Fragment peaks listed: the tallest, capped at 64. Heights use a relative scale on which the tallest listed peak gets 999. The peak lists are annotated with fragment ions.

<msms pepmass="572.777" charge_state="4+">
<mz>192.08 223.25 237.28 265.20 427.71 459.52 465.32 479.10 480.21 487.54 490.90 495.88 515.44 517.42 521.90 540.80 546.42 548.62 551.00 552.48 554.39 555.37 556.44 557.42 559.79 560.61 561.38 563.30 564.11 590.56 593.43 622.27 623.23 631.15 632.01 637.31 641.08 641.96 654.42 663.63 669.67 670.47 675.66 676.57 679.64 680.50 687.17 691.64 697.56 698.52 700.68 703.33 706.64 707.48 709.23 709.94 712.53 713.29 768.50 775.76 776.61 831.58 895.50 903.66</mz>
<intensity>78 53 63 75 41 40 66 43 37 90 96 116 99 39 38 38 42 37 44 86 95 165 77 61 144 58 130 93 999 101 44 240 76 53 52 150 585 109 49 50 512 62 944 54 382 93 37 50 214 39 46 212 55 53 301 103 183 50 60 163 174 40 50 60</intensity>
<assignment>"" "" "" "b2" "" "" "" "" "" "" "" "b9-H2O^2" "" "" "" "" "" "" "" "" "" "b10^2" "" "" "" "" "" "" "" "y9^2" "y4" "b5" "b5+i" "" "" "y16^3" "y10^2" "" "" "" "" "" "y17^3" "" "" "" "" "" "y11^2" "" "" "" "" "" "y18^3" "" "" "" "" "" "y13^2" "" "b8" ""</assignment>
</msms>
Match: YTDNKDGTITDKQTNLM[+15.9949]WK (0.99)
Molecular formula: C98H154N26O35S; Precursor neutral mass: 2287.079 Da; Order not shown by the fragments: N4-K5, G7-T8, D11-N15, L16-K19

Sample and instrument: The study covers Bathymodiolus thermophilus and Bathymodiolus azoricus. Sample conditions: material: gill tissue. The peptides result from digestion with trypsin. Fragment tolerance: 0.5 m/z.